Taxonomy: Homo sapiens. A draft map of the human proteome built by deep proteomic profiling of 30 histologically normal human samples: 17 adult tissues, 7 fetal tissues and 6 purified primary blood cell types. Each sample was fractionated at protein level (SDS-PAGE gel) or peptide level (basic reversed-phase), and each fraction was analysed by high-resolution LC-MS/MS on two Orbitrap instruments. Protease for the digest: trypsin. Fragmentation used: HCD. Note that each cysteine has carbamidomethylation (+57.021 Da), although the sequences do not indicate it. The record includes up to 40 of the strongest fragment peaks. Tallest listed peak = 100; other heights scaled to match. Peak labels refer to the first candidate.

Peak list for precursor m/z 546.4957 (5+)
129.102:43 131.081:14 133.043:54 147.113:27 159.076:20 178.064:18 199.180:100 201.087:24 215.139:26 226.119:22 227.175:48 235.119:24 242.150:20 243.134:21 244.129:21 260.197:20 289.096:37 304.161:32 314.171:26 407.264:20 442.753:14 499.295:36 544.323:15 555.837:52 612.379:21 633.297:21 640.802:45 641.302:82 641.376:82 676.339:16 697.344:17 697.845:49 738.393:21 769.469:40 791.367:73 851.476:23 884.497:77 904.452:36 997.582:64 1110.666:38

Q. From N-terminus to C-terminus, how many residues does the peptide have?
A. It contains 24 residues.

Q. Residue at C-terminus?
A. Residue: lysine (K).

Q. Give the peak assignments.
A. y1 at 147.113, y2 at 260.197, y3 at 407.264, y4 at 544.323, y5 at 641.376, y6 at 769.469, y7 at 884.497, y7^2+ at 442.753, y8 at 997.582, y8^2+ at 499.295, y9 at 1110.666, y9^2+ at 555.837, y10^2+ at 612.379, b2 at 159.076, b7 at 676.339, b8 at 791.367, b9 at 904.452, y1-18 at 129.102, a2 at 131.081, int LI-28 at 199.180, int AE at 201.087, int EL-28 at 215.139, int LI at 227.175, int PH at 235.119, int EL at 243.134, int DK at 244.129, int CQ at 289.096, int AEL at 314.171, Imm-C(cam) at 133.043

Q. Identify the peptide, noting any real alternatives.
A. ASNKFGADICQAELIIIDKPHFIK (very high)

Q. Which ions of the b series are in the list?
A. b2, b7, b8 and b9.

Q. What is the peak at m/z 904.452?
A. m/z 904.452 is identified as b9, representing the first 9 residues (ASNKFGADI), charge 1+.

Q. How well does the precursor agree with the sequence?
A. Referenced to the computed m/z of 546.4956, the error is +0.1 ppm.

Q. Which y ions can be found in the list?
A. y1, y2, y3, y4, y5, y6, y7, y8, y9 and y10.